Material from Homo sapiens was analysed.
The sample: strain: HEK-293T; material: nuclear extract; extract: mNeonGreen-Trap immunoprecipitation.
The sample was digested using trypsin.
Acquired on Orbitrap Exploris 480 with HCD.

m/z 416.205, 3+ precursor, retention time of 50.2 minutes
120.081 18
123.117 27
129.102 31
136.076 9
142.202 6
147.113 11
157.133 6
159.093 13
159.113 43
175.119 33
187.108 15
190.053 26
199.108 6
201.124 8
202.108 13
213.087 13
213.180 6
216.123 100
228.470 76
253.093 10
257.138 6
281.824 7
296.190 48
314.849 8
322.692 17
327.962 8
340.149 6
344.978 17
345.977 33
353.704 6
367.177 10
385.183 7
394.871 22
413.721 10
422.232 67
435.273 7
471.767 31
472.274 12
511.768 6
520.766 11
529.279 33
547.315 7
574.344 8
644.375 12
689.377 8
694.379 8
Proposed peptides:
  (+42.01)-M(+15.99)DVHDLFRR (confidence 99%)
Molecular formula: C53H83N17O16S | Matched intensity: 39% | Species: Homo sapiens | Neutral mass: 1245.593 Da | Order not shown by the fragments: L6-R8
What each peak is:
Imm-F 120.081
y1 175.119
b1 190.053
y6^3 281.824
y4^2 296.190
y7^3 314.849
b3-CH4SO 340.149
y5^2 353.704
p-CH4SO^3 394.871
y6-NH3^2 413.721
y6^2 422.232
y7^2 471.767
y8-NH3^2 520.766
y8^2 529.279
y4-NH3 574.344
y5-NH3 689.377